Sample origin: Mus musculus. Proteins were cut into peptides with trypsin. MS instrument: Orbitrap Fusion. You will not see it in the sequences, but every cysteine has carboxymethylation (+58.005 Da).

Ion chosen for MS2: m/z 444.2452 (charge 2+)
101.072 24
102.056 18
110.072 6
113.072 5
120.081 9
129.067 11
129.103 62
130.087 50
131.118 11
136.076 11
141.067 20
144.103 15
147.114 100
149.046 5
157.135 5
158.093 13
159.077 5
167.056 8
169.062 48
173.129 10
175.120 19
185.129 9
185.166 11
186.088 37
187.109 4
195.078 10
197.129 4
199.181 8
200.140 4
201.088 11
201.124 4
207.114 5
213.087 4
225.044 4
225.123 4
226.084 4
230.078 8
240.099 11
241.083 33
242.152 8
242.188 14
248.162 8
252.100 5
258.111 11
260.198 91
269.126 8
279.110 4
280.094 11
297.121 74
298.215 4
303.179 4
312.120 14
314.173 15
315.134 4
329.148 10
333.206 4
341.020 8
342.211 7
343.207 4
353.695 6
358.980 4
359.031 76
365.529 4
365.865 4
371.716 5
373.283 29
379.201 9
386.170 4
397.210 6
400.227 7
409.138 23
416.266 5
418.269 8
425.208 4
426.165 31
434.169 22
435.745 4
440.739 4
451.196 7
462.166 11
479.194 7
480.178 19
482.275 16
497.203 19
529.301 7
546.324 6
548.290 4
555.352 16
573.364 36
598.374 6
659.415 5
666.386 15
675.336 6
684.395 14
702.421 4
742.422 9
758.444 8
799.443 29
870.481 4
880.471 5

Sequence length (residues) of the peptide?
Length: 8 residues.

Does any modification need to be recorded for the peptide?
Modifications to report: none.

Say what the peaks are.
101.072 (Q immonium), 102.056 (a1+), 129.103 (y1-H2O+), 130.087 (y1-NH3+), 147.114 (y1+), 159.077 (a2+), 169.062 (b2-H2O+), 242.188 (y2-H2O+), 260.198 (y2+), 297.121 (b3-H2O+), 298.215 (int(AIL)), 314.173 (int(EAI)), 315.134 (b3+), 329.148 (int(QEA)), 342.211 (y6-H2O++), 373.283 (y3+), 386.170 (int(GQEA)), 426.165 (b4-H2O+), 497.203 (b5-H2O+), 555.352 (y5-H2O+), 573.364 (y5+), 684.395 (y6-NH3+), 758.444 (y7+)

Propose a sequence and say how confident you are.
EGQEAILK 99%

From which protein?
m7GpppX diphosphatase (Dcps, Q9DAR7), residues 246 to 253.